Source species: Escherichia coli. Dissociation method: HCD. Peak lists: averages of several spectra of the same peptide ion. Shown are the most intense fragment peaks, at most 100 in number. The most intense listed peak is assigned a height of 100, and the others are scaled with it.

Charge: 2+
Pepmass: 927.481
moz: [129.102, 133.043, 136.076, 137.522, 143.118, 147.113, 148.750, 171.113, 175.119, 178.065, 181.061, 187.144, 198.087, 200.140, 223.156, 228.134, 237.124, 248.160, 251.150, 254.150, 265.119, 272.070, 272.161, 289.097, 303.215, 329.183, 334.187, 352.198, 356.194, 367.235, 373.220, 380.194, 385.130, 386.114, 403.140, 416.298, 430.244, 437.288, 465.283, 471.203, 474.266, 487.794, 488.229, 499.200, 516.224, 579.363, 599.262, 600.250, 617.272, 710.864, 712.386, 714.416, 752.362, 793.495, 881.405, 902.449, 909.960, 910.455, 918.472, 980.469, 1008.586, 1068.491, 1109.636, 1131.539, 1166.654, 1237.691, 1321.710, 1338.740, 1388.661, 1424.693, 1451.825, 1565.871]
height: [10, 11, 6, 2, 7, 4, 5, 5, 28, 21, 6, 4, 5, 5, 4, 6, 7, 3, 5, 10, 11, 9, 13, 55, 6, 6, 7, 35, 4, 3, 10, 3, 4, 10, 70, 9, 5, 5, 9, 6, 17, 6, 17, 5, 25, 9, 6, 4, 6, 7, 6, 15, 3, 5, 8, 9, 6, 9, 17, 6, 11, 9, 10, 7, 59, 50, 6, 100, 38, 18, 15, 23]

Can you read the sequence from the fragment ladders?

Precursor: m/z 927.481; charge: 2+; neutral mass: 1852.947 Da.

Starting from water plus a proton (19.018), the y series reads from the C-terminus:
y1 175.119: +156.101 = R
y2 303.215: +128.096 = K
y3 416.298: +113.083 = L/I
y4 579.363: +163.065 = Y
y6 793.495: +214.132 = maybe L/I + T; order not shown
y8 1008.586: +215.091 = maybe N + T, or Q + S; order not shown
y9 1109.636: +101.050 = T
y10 1166.654: +57.018 = G
y11 1237.691: +71.037 = A
y12 1338.740: +101.049 = T
y13 1451.825: +113.085 = L/I
y14 1565.871: +114.046 = N
MH+ exceeds the last y ion by 288.08, corresponding to a gap (residues unknown)

b fragments, read from the N-terminus, starting with one proton (1.007):
b ion 289.097: +288.090 = a gap (residues unknown)
b ion 403.140: +114.043 = N
b ion 516.224: +113.084 = L/I
b ion 617.272: +101.048 = T

Putting the steps together: {288.090}NLTAGT{215.091}{214.132}YLKR. This is not a full sequence. Each L may be isoleucine.

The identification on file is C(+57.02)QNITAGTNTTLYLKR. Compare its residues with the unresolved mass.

288.090 = C(+57.02)Q (calculated 288.089)
215.091 = NT (calculated 215.091)
214.132 = TL (calculated 214.132)
Whole peptide: calculated 1852.947 Da, measured 1852.947.

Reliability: 0.99
Peak labels:
133.043 → a1
136.076 → imm Y
175.119 → y1
200.140 → internal NI-CO
228.134 → internal NI
272.070 → b2-NH3
289.097 → b2
303.215 → y2
329.183 → internal NIT
356.194 → internal QNI
385.130 → b3-H2O
386.114 → b3-NH3
403.140 → b3
416.298 → y3
488.229 → a4
499.200 → b4-NH3
516.224 → b4
579.363 → y4
599.262 → b5-H2O
600.250 → b5-NH3
617.272 → b5
793.495 → y6
918.472 → prec-H2O(2+)
1008.586 → y8
1109.636 → y9
1166.654 → y10
1237.691 → y11
1321.710 → y12-NH3
1338.740 → y12
1451.825 → y13
1565.871 → y14